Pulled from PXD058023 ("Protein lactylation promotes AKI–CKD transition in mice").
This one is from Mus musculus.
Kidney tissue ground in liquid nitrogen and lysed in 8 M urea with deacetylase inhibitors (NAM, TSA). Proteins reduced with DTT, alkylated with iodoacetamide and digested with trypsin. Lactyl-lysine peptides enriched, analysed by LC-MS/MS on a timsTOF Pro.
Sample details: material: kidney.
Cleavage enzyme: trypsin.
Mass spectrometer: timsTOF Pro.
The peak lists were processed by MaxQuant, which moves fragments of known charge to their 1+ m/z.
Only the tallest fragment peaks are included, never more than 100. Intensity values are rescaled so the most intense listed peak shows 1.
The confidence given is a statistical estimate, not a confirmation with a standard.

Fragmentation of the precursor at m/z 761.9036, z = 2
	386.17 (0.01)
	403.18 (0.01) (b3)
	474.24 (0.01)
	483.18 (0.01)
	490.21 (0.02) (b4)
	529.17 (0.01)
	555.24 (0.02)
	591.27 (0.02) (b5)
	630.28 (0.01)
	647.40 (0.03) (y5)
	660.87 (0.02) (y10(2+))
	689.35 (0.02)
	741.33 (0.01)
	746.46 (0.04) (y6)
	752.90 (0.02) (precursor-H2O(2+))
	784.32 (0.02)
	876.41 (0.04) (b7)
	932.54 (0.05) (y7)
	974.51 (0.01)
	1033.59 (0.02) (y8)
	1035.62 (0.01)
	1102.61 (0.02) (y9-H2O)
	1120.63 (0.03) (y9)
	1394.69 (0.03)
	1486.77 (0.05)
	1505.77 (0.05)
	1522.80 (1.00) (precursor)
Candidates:
  DSK[+72.0211]STWVILHHK - 0.75
Observed mass: 1521.793 Da